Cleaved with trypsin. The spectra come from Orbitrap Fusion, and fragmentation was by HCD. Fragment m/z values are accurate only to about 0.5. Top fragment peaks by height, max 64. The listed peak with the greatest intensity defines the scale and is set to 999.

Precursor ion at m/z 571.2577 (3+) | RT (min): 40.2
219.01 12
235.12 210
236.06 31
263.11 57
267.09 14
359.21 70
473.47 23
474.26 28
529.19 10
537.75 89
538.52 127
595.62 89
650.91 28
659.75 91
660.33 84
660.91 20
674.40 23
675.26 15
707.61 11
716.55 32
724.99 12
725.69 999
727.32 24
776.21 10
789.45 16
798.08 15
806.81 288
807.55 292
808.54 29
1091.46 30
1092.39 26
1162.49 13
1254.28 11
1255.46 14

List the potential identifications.
VYMEDERDAEDAIR [0.99]

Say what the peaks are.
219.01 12 n/a
235.12 210 a2
236.06 31 n/a
263.11 57 b2
267.09 14 n/a
359.21 70 y3
473.47 23 y8++
474.26 28 y4
529.19 10 n/a
537.75 89 y9++
538.52 127 y13+++
595.62 89 y10++
650.91 28 y11-H2O++
659.75 91 y11++
660.33 84 n/a
660.91 20 n/a
674.40 23 y6
675.26 15 n/a
707.61 11 n/a
716.55 32 y12-H2O++
724.99 12 n/a
725.69 999 y12++
727.32 24 n/a
776.21 10 n/a
789.45 16 y7
798.08 15 n/a
806.81 288 y13++
807.55 292 n/a
808.54 29 n/a
1091.46 30 b9-H2O
1092.39 26 n/a
1162.49 13 n/a
1254.28 11 n/a
1255.46 14 n/a

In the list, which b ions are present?
b2.

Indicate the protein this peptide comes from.
Serine/arginine-rich splicing factor RS40 (RS40, P92965), residues 40 to 53 (other genes whose proteins hold it: 6).